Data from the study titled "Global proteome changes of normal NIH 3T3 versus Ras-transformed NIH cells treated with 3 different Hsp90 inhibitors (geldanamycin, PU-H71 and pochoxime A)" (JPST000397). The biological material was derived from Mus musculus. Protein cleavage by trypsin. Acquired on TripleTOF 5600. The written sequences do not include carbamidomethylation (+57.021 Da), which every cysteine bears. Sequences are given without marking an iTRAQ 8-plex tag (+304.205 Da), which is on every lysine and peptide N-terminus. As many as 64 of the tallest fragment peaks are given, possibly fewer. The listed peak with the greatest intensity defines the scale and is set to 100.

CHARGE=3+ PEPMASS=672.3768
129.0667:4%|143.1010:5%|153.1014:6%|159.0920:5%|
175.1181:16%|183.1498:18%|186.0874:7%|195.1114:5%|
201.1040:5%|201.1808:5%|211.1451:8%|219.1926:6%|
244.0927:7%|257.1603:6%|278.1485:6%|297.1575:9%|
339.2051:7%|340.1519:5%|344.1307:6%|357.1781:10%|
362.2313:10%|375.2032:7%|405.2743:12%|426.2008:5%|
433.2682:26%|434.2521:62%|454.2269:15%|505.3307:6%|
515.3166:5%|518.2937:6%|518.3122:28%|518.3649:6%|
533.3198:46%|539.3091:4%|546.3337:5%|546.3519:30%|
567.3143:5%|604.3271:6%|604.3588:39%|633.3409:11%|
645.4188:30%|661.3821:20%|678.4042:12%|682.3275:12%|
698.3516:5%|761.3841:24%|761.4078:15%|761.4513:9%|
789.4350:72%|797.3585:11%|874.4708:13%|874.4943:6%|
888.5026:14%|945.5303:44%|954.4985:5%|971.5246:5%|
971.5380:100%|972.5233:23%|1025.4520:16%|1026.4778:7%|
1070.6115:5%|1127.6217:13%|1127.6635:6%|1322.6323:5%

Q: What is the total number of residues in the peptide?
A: The peptide has 16 residues.

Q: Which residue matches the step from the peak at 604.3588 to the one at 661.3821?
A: Gap 57.0233: glycine (G), residue mass 57.0215.

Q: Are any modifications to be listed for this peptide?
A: Modifications to report: none.

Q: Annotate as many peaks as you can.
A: 129.07: internal AG; 175.12: y1; 183.15: internal PL-CO; 186.09: internal GQ; 211.15: internal PL; 244.09: internal QD; 257.16: y2-NH3; 357.18: internal LQD; 434.25: b1; 454.23: internal PLQD; 505.33: a2; 515.32: b2-H2O; 518.31: y4; 533.32: b2; 567.31: internal PLQDL; 604.36: b3; 633.34: y5; 661.38: b4; 698.35: internal PLQDLM; 761.41: y6; 789.44: b5; 874.47: y7; 888.50: b6; 945.53: b7; 954.50: y8-NH3; 971.54: y8; 1070.61: y9; 1127.62: y10

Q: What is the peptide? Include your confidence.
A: EVAGQVGVPLQDLMVR
Probability: 0.99

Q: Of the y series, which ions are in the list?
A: y1, y4, y5, y6, y7, y8, y9 and y10.

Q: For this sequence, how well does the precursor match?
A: The calculated m/z equals 672.3802; accordingly, the error equals -5.1 ppm.